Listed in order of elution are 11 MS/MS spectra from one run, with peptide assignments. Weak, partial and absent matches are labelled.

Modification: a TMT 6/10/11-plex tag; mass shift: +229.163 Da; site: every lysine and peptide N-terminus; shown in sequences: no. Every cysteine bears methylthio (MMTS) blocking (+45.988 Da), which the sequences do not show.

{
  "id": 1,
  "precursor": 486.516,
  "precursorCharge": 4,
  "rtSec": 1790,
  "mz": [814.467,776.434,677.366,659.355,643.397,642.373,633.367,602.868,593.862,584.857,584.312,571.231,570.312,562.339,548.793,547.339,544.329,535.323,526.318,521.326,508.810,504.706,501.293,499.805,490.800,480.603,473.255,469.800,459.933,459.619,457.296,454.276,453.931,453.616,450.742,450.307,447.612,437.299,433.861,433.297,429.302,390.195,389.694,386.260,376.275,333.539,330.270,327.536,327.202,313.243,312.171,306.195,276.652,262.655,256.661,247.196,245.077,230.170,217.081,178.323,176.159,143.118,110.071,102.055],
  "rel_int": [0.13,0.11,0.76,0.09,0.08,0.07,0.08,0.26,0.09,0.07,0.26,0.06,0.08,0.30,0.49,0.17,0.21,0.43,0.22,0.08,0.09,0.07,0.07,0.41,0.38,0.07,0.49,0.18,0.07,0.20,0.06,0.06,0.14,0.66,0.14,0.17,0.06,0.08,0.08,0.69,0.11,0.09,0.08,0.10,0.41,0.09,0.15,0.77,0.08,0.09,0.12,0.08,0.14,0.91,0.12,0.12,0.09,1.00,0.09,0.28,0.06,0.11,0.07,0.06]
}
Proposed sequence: SSS(+79.97)PAKAVDEGK
Confidence in the match: 35%
Other contenders: S(+79.97)SSPAKAVDEGK, 30%; SS(+79.97)SPAKAVDEGK, 30%
The site of the modification is ambiguous.
Matched peaks (top candidate):
102.055 → immonium E
230.170 → intact tag
376.275 → y1
433.297 → y2
473.255 → b3-H3PO4
499.805 → b6-H3PO4(2+)
535.323 → b7-H3PO4(2+)
544.329 → y3-H2O
548.793 → b6(2+)
562.339 → y3
570.312 → b4-H3PO4
571.231 → b3
584.312 → b7(2+)
584.857 → b8-H3PO4(2+)
593.862 → y7-H2O(2+)
602.868 → y7(2+)
642.373 → b9-H3PO4(2+)
643.397 → internal KAVD
659.355 → y4-H2O
677.366 → y4
776.434 → y5

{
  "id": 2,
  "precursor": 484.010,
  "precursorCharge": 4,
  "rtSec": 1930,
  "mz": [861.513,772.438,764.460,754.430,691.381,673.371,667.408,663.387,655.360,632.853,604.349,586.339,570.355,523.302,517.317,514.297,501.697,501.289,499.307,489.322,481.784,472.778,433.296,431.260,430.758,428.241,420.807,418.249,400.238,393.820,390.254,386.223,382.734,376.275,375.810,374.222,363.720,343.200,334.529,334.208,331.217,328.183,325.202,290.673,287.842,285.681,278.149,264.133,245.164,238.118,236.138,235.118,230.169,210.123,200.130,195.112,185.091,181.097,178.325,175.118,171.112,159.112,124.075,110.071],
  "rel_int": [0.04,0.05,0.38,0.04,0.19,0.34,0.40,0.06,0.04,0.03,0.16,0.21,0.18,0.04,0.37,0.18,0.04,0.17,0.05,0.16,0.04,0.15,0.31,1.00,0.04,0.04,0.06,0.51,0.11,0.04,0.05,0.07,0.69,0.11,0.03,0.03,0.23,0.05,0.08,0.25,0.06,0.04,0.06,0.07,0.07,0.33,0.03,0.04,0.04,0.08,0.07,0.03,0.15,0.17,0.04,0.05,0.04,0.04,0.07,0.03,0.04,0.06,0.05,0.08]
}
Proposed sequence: TSVSSVTT(+79.97)PPPHGK
Confidence in the match: 85%
Other contenders: TSVSSVT(+79.97)TPPPHGK, 15%
The site of the modification is ambiguous.
Bonds covered: 11 of 13
Matched peaks (top candidate):
110.071 → immonium H
195.112 → internal PP
230.169 → intact tag
235.118 → internal PH
285.681 → y3(2+)
287.842 → y6(3+)
331.217 → b1
334.208 → y4(2+)
374.222 → y5-NH3(2+)
376.275 → y1
382.734 → y5(2+)
390.254 → a2
400.238 → b2-H2O
418.249 → b2
431.260 → y6(2+)
433.296 → y2
472.778 → y7-H3PO4(2+)
489.322 → a3
499.307 → b3-H2O
517.317 → b3
523.302 → y8-H3PO4(2+)
570.355 → y3
586.339 → b4-H2O
604.349 → b4
663.387 → a5
667.408 → y4
673.371 → b5-H2O
691.381 → b5
764.460 → y5
772.438 → b6-H2O
861.513 → y6

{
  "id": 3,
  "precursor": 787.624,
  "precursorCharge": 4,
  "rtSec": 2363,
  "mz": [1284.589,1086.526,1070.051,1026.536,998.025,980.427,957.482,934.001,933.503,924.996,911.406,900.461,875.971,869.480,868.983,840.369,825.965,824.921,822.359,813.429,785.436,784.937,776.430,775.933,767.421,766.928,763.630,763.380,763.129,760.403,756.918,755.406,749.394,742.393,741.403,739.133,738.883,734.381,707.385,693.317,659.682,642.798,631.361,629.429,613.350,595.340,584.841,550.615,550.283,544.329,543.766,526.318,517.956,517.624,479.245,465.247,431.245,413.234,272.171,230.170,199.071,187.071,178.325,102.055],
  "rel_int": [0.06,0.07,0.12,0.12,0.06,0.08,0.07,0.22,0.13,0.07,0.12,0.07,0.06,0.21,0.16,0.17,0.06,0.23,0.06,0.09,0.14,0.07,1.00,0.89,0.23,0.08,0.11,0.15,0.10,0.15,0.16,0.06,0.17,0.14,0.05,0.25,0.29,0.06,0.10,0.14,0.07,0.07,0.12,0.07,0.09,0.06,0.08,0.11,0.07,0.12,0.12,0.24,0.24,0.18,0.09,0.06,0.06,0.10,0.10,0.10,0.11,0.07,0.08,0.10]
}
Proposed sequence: GGSIS(+79.97)EASGEESVPLGDRGS(+79.97)QEKPR
Confidence in the match: 85%
Other contenders: GGS(+79.97)ISEASGEESVPLGDRGS(+79.97)QEKPR, 15%
The site of the modification is ambiguous.
Bonds covered: 7 of 24
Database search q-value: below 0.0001
Matched peaks (top candidate):
102.055 → immonium E
187.071 → internal GE
230.170 → intact tag
272.171 → y2
413.234 → b3-H2O
431.245 → b3
526.318 → b4-H2O
544.329 → b4
550.283 → y12(3+)
550.615 → y12(3+) 13C
584.841 → y8-H3PO4(2+)
613.350 → b5-H3PO4
629.429 → y3
693.317 → b5-H2O
742.393 → b6-H3PO4
763.129 → precursor-H3PO4(4+)
763.380 → precursor-H3PO4(4+) 13C
763.630 → precursor-H3PO4(4+) 13C2
775.933 → y12-H3PO4(2+)
776.430 → y12-H3PO4(2+) 13C
813.429 → b7-H3PO4
822.359 → b6-H2O
824.921 → y12(2+)
840.369 → b6
868.983 → y14-H3PO4(2+)
869.480 → y14-H3PO4(2+) 13C
900.461 → b8-H3PO4
911.406 → b7
933.503 → y15-H3PO4(2+)
934.001 → y15-H3PO4(2+) 13C
957.482 → b9-H3PO4
980.427 → b8-H2O
998.025 → y16-H3PO4(2+)
1026.536 → y17-H3PO4(2+)
1070.051 → y18-H3PO4(2+)
1086.526 → b10-H3PO4

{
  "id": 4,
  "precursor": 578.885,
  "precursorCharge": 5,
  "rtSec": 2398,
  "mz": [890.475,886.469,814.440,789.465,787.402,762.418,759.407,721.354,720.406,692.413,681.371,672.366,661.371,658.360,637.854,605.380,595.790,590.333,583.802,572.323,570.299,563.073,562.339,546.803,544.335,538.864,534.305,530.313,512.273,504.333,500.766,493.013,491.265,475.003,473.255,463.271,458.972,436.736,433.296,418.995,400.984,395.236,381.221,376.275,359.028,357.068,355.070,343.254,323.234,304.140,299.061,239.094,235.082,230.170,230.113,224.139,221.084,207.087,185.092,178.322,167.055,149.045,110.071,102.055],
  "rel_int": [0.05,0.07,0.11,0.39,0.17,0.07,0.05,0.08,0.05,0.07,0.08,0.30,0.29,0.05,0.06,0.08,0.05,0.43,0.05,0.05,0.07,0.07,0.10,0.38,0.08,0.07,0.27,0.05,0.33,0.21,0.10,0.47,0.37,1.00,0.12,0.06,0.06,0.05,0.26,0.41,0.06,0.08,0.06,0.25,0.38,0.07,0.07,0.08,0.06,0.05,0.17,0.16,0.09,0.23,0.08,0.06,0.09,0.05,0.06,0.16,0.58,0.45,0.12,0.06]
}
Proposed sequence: SSSVATQQTTLS(+79.97)SIPS(+79.97)HPSTAGK
Confidence in the match: 25%
Other contenders: SSSVATQQT(+79.97)TLSSIPS(+79.97)HPSTAGK, 25%; SSSVATQQTT(+79.97)LSSIPS(+79.97)HPSTAGK, 20%; SSSVATQQTTLSS(+79.97)IPS(+79.97)HPSTAGK, 20%
The site of the modification is ambiguous.
Matched peaks (top candidate):
110.071 → immonium H
230.113 → internal TAG
230.170 → intact tag
376.275 → y1
395.236 → y6(2+)
433.296 → y2
463.271 → a3
473.255 → b3-H2O
491.265 → b3
504.333 → y3
546.803 → y9-H3PO4(2+)
562.339 → a4
572.323 → b4-H2O
590.333 → b4
595.790 → y9(2+)
605.380 → y4
661.371 → b5
692.413 → y5
762.418 → b6
789.465 → y6
890.475 → b7

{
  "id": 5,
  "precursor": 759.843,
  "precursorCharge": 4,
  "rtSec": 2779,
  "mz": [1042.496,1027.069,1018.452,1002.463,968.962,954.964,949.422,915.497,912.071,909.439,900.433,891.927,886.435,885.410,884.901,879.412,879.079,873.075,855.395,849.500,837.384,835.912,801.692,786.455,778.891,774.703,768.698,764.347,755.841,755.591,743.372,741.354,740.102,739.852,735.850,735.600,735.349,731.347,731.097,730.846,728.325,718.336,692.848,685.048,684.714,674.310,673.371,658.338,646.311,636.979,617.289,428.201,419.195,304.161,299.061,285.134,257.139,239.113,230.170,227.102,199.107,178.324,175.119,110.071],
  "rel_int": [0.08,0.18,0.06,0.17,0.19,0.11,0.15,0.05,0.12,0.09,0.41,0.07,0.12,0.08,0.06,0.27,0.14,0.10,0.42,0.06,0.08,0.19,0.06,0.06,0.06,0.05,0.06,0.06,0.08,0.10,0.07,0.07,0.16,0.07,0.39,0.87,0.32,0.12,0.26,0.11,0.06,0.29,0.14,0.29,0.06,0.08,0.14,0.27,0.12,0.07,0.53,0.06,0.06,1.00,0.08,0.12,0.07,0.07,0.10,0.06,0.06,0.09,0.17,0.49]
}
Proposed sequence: NLSELEREDS(+79.97)TANEHFHTPTDER
Confidence in the match: 95%
Bonds covered: 12 of 22
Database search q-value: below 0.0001
Matched peaks:
110.071 → immonium H
175.119 → y1
199.107 → internal TP
230.170 → intact tag
239.113 → internal HT
257.139 → internal HF-CO
285.134 → internal HF
304.161 → y2
428.201 → y7(2+)
617.289 → y5
658.338 → b9(2+)
673.371 → b4
692.848 → b10-H3PO4(2+)
718.336 → y6
735.349 → precursor-H3PO4(4+)
735.600 → precursor-H3PO4(4+) 13C
735.850 → precursor-H3PO4(4+) 13C2
743.372 → b11-H3PO4(2+)
755.591 → precursor-NH3(4+)
755.841 → precursor-NH3(4+) 13C
778.891 → b12-H3PO4(2+)
786.455 → b5
835.912 → b13-H3PO4(2+)
837.384 → y7-H2O
855.395 → y7
884.901 → b13(2+)
885.410 → b13(2+) 13C
900.433 → b14-H3PO4(2+)
915.497 → b6
949.422 → b14(2+)
968.962 → b15-H3PO4(2+)
1002.463 → y8
1042.496 → b16-H3PO4(2+)

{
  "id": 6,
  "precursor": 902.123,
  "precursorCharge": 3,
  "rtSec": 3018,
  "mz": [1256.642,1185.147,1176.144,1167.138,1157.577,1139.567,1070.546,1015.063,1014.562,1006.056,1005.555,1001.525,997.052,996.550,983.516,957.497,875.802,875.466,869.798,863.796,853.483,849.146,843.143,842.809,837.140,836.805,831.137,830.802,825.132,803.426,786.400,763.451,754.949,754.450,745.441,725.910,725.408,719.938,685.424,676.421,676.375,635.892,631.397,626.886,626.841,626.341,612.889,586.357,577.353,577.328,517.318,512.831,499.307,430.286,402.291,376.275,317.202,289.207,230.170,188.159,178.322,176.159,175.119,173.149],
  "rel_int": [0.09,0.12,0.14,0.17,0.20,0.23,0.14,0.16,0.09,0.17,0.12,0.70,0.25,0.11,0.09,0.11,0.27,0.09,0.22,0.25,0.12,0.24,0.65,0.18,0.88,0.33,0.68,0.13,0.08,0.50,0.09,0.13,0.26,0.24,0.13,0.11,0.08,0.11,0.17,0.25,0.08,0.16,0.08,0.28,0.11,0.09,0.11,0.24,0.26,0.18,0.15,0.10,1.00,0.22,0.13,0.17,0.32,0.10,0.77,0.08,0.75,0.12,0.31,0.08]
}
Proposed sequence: SLS(+79.97)PAKEVVSS(+79.97)PTPESTTLR
Confidence in the match: 90%
Other contenders: SLS(+79.97)PAKEVVSSPT(+79.97)PESTTLR, 5%
The site of the modification is ambiguous.
Bonds covered: 8 of 19
Matched peaks (top candidate):
175.119 → y1
230.170 → intact tag
289.207 → a1
317.202 → b1
402.291 → a2
430.286 → b2
499.307 → b3-H3PO4
512.831 → b6-H3PO4(2+)
577.328 → y5
577.353 → b7-H3PO4(2+)
626.341 → b7(2+)
626.841 → b7(2+) 13C
626.886 → b8-H3PO4(2+)
676.421 → b9-H3PO4(2+)
719.938 → b10-H3PO4(2+)
725.408 → b9(2+)
725.910 → b9(2+) 13C
786.400 → y7-NH3
803.426 → y7
983.516 → y9-H2O
1001.525 → y9
1005.555 → y17-H3PO4(2+)
1006.056 → y17-H3PO4(2+) 13C
1070.546 → y10-H3PO4
1157.577 → y11-H3PO4
1256.642 → y12-H3PO4

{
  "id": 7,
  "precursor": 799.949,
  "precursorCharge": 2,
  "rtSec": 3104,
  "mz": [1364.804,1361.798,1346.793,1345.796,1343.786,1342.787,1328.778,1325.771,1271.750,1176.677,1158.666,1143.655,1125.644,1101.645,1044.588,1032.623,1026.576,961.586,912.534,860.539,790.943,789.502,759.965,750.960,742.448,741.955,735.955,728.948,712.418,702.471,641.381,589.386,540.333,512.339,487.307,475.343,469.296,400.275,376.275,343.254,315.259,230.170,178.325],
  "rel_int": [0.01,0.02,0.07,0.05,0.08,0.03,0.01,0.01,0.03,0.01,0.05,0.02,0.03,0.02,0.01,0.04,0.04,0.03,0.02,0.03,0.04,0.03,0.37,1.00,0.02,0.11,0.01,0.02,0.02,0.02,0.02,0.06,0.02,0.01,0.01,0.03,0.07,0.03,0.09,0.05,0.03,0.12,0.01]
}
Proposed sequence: LGS(+79.97)ATASINVK
Confidence in the match: 99%
Bonds covered: 10 of 10
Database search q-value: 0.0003
Matched peaks:
230.170 → intact tag
315.259 → a1
343.254 → b1
376.275 → y1
400.275 → b2
469.296 → b3-H3PO4
475.343 → y2
540.333 → b4-H3PO4
589.386 → y3
641.381 → b5-H3PO4
702.471 → y4
712.418 → b6-H3PO4
750.960 → precursor-H3PO4(2+)
789.502 → y5
790.943 → precursor-H2O(2+)
860.539 → y6
912.534 → b8-H3PO4
961.586 → y7
1026.576 → b9-H3PO4
1032.623 → y8
1101.645 → y9-H3PO4
1125.644 → b10-H3PO4
1158.666 → y10-H3PO4

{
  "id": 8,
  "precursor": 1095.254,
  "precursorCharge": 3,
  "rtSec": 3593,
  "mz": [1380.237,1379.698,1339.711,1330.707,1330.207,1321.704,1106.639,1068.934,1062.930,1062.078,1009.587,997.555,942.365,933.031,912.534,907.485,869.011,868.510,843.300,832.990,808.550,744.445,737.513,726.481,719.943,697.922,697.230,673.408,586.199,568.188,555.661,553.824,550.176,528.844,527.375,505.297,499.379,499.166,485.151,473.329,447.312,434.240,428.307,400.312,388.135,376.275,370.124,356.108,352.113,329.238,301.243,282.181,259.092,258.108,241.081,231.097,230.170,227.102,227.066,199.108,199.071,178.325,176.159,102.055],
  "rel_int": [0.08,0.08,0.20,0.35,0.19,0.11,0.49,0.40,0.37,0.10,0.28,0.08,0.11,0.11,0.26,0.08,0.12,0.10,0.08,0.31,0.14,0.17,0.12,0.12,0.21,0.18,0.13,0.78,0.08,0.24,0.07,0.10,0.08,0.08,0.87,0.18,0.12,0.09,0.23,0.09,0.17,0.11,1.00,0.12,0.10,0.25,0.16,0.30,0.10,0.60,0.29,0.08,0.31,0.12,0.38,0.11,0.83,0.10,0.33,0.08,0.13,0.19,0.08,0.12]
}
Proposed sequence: VVVPIAPTYRS(+79.97)PGPSPYSPPPAAPEAK
Confidence in the match: 60%
Other contenders: VVVPIAPTYRSPGPSPYS(+79.97)PPPAAPEAK, 15%; VVVPIAPT(+79.97)YRSPGPSPYSPPPAAPEAK, 10%; VVVPIAPTYRSPGPS(+79.97)PYSPPPAAPEAK, 5%
The site of the modification is ambiguous.
Matched peaks (top candidate):
102.055 → immonium E
199.108 → internal PT
227.102 → internal PE
230.170 → intact tag
282.181 → internal PIA
301.243 → a1
329.238 → b1
376.275 → y1
400.312 → a2
428.307 → b2
434.240 → internal PPPAA
447.312 → y2
499.379 → a3
505.297 → y8(2+)
527.375 → b3
553.824 → y9(2+)
673.408 → y4
697.922 → b11-H3PO4(2+)
737.513 → b5
744.445 → y5
808.550 → b6
912.534 → y7
1009.587 → y8
1106.639 → y9
1330.207 → y24-H3PO4(2+)
1330.707 → y24-H3PO4(2+) 13C
1339.711 → y11-NH3

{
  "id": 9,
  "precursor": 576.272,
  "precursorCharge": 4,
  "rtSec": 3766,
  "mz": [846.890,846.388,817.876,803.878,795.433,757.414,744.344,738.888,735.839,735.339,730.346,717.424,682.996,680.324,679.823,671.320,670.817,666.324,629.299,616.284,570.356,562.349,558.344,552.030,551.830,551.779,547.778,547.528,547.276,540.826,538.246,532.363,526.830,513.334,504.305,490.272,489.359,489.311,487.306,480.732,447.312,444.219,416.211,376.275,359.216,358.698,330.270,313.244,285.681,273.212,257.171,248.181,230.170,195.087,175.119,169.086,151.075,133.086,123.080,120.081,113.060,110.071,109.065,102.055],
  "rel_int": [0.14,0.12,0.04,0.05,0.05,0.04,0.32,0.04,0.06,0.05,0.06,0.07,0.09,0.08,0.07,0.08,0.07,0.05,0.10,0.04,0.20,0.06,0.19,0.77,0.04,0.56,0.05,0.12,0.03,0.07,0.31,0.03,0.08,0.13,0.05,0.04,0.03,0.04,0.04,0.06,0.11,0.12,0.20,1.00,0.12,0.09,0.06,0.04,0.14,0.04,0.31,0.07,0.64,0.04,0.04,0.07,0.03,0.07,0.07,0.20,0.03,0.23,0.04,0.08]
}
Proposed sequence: ASRGDDEDIS(+79.97)TEFGHK
Confidence in the match: 85%
Other contenders: ASRGDDEDIST(+79.97)EFGHK, 10%
The site of the modification is ambiguous.
Bonds covered: 8 of 15
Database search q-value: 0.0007
Matched peaks (top candidate):
102.055 → immonium E
110.071 → immonium H
120.081 → immonium F
195.087 → internal GH
230.170 → intact tag
257.171 → y2(2+)
273.212 → a1
285.681 → y3(2+)
358.698 → b5(2+)
359.216 → y4(2+)
376.275 → y1
416.211 → b6(2+)
480.732 → b7(2+)
513.334 → y2
538.246 → b8(2+)
551.779 → precursor-H3PO4(4+)
552.030 → precursor-H3PO4(4+) 13C
570.356 → y3
629.299 → b10-H3PO4(2+)
679.823 → b11-H3PO4(2+)
680.324 → b11-H3PO4(2+) 13C
717.424 → y4
744.344 → b12-H3PO4(2+)
817.876 → b13-H3PO4(2+)
846.388 → b14-H3PO4(2+)
846.890 → b14-H3PO4(2+) 13C

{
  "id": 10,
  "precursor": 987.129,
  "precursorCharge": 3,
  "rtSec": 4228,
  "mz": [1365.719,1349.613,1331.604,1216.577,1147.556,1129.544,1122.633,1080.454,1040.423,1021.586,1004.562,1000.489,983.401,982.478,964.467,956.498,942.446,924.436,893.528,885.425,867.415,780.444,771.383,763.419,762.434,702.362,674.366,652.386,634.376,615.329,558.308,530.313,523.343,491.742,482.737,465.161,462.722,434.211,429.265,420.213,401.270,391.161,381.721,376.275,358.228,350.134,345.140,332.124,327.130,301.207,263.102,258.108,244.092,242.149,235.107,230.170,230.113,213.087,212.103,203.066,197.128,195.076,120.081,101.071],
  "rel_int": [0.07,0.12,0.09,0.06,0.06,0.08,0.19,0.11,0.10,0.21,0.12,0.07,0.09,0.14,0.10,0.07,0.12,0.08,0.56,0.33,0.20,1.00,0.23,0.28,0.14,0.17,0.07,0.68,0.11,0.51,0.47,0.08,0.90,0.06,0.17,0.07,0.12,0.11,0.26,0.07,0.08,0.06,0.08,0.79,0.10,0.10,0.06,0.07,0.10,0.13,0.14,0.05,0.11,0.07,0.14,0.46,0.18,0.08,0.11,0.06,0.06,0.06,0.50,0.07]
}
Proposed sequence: AGAEGSS(+79.97)NVFSMFDQTQIQEFK
Confidence in the match: 85%
Other contenders: anything else, 15%
Bonds covered: 15 of 21
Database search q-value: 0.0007
Matched peaks:
101.071 → immonium Q
120.081 → immonium F
212.103 → internal QT-H2O
230.113 → internal QT
230.170 → intact tag
235.107 → internal FS
242.149 → internal QI
244.092 → internal DQ
258.108 → internal QE
263.102 → internal FD
301.207 → b1
327.130 → internal DQT-H2O
345.140 → internal DQT
358.228 → b2
376.275 → y1
381.721 → y4-H2O(2+)
391.161 → internal FDQ
401.270 → a3
429.265 → b3
523.343 → y2
530.313 → a4
558.308 → b4
615.329 → b5
634.376 → y3-H2O
652.386 → y3
674.366 → a6
702.362 → b6
762.434 → y4-H2O
763.419 → y4-NH3
771.383 → b7-H3PO4
780.444 → y4
885.425 → b8-H3PO4
893.528 → y5
983.401 → b8
1004.562 → y6-NH3
1021.586 → y6
1122.633 → y7
1365.719 → y9

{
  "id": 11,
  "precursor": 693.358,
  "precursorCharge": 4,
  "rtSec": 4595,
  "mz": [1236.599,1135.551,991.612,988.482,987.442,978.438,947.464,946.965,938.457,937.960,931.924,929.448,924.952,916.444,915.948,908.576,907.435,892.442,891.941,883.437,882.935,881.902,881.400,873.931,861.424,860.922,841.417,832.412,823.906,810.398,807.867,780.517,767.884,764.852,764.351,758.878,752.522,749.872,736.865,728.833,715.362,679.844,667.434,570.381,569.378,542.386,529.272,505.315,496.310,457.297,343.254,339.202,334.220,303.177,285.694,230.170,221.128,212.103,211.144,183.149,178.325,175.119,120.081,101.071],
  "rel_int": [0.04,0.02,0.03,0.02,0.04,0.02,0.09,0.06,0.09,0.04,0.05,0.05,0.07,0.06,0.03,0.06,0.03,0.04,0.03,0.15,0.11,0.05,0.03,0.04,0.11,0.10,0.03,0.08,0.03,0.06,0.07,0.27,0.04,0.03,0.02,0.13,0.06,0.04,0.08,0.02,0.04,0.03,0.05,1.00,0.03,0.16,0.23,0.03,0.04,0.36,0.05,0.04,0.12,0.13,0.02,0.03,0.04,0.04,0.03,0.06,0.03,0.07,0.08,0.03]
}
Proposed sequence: INLPIQTFSALNFRETS(+79.97)PEQR
Confidence in the match: 90%
Other contenders: INLPIQTFSALNFRET(+79.97)SPEQR, 10%
The site of the modification is ambiguous.
Bonds covered: 13 of 20
Matched peaks (top candidate):
101.071 → immonium Q
120.081 → immonium F
175.119 → y1
183.149 → internal LP-CO
211.144 → internal LP
230.170 → intact tag
303.177 → y2
339.202 → internal PIQ
343.254 → b1
457.297 → b2
529.272 → y4
542.386 → a3
570.381 → b3
667.434 → b4
679.844 → y11-H3PO4(2+)
715.362 → y12-H3PO4(2+)
728.833 → y11(2+)
752.522 → a5
758.878 → y13-H3PO4(2+)
764.351 → y12(2+)
764.852 → y12(2+) 13C
780.517 → b5
807.867 → y13(2+)
832.412 → y14-H3PO4(2+)
881.400 → y14(2+)
881.902 → y14(2+) 13C
882.935 → y15-H3PO4(2+)
883.437 → y15-H3PO4(2+) 13C
908.576 → b6
931.924 → y15(2+)
946.965 → y16-H3PO4(2+)
947.464 → y16-H3PO4(2+) 13C
987.442 → y16-NH3(2+)
991.612 → b7-H2O

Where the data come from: The sample was obtained from Mus musculus. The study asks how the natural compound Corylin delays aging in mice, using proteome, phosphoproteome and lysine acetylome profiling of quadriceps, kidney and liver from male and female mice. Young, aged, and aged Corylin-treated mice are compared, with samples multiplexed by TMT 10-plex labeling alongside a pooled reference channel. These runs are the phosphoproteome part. Sample details: strain: C57BL/6J; material: quadriceps muscle; extract: TiO2 phosphopeptide enrichment (acetyl-lysine flow-through); sex: female; mixed groups: young, aged, aged + Corylin, pooled reference. Proteins were digested with trypsin. The instrument used was Orbitrap Fusion Lumos.